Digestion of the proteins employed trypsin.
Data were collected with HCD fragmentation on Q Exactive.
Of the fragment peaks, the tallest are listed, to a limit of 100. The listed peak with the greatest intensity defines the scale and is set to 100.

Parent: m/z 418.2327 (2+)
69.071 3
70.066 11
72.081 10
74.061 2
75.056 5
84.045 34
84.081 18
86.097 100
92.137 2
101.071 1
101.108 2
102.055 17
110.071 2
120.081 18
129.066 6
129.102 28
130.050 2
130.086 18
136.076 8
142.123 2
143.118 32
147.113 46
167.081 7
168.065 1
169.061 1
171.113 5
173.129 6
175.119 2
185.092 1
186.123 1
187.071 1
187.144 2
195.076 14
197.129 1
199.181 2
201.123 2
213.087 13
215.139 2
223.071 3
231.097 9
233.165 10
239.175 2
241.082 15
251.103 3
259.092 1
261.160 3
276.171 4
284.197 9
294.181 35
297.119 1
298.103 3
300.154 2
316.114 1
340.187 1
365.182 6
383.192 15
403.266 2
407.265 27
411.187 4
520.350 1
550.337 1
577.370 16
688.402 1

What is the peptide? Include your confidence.
EEGILFK - 90% or EEGIIFK - 10%
I/L variants: identical fragment masses.

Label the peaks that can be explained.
{"y_1": 147.113, "y_2": 294.181, "y_3": 407.265, "y_4": 520.350, "y_5": 577.370, "b_2": 259.092, "b_3": 316.114, "y_1-18": 129.102, "y_1-17": 130.086, "y_2-18": 276.171, "y_6-18": 688.402, "b_2-18": 241.082, "b_3-18": 298.103, "b_4-18": 411.187, "a_1": 102.055, "a_2": 231.097, "internal GI-28": 143.118, "internal EG-18": 169.061, "internal GI": 171.113, "internal EG": 187.071, "internal LF-28": 233.165, "internal LF": 261.160, "internal GIL": 284.197, "internal EGI": 300.154, "imm. E-18": 84.045, "imm. K-17": 84.081, "imm. L/I": 86.097, "imm. K": 101.108, "imm. F": 120.081}